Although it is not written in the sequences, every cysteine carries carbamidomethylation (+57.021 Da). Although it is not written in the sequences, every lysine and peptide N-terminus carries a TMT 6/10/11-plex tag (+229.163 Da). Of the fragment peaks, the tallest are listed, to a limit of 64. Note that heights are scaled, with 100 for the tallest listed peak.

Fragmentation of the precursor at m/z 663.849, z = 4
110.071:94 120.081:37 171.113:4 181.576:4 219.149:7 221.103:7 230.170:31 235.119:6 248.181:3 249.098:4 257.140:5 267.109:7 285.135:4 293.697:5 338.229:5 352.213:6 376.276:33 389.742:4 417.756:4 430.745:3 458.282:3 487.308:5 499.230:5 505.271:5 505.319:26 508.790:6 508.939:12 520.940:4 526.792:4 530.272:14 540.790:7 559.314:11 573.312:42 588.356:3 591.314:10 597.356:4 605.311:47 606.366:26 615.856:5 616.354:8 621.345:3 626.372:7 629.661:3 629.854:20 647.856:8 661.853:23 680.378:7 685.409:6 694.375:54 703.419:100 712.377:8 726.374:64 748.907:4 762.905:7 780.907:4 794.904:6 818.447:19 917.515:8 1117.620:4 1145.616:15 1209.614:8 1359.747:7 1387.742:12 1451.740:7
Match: VREFTM(+15.99)AEIEHFVDPTEK (confident)
Mods: oxidation on M6 | Elemental formula: C113[13C]8H188N26[15N]2O36S | Monoisotopic mass: 2651.3671 Da | Explained intensity: 68% | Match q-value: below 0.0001 | Protein: Glycine--tRNA ligase (Gars1, Q9CZD3) | Taxon: Mus musculus | Precursor neutral mass: 2651.367 Da
Annotated peaks: immonium H = 110.071, immonium F = 120.081, intact tag = 230.170, internal EH-H2O = 249.098, internal HF-CO = 257.140, internal EH = 267.109, internal HF = 285.135, y4^2+ = 352.213, y1 = 376.276, y2-H2O = 487.308, internal HFVD = 499.230, b6^2+ = 505.271, y2 = 505.319, b11^3+ = 530.272, b7^2+ = 540.790, y3-H2O = 588.356, b3-NH3 = 597.356, b8^2+ = 605.311, y3 = 606.366, b9^2+ = 661.853, y4-H2O = 685.409, y4 = 703.419, b10^2+ = 726.374, b11^2+ = 794.904, y5 = 818.447, y6 = 917.515, b8-CH4SO = 1145.616, b8 = 1209.614, b10-CH4SO = 1387.742, b10 = 1451.740

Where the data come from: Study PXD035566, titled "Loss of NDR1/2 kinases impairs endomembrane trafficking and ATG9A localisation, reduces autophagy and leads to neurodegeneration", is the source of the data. In terms of species, the sample is from Mus musculus. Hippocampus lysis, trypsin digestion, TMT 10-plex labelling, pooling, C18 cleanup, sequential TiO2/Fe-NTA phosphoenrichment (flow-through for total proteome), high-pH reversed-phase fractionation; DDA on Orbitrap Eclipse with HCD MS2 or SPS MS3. Cleaved with trypsin. Mass spectrometer Orbitrap Eclipse, fragmentation HCD.